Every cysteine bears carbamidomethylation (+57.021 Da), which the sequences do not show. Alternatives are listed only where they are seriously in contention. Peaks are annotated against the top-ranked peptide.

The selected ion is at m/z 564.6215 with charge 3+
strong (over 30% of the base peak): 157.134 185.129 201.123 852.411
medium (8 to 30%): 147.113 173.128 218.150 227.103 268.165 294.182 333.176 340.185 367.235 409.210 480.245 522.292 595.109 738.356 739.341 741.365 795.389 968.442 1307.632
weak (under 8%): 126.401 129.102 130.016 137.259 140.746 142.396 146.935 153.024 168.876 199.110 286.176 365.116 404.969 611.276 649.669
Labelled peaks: {"147.11": "y1 +K", "294.18": "y2 +F", "409.21": "y3 +D", "522.29": "y4 +L", "795.39": "y7 +GSE", "852.41": "y8 +G", "129.10": "y1-H2O", "201.12": "a2"}
Proposed sequence: DLAEIGAAVGGSELDFK (confidence 0.99)
Modifications: none
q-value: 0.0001
Measured neutral mass: 1690.843 Da

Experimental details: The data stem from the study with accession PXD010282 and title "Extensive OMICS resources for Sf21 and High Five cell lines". Organisms in this study: Spodoptera frugiperda and Trichoplusia ni. Conditions of this sample: strain: High Five; material: cells; extract: tryptic peptides, high pH reversed-phase prefractionated; method: MaxQuant Andromeda peak list, HCD FTMS. Protease for the digest: trypsin. Peaks come from MaxQuant's processed lists, in which most multiply charged fragments are given as 1+.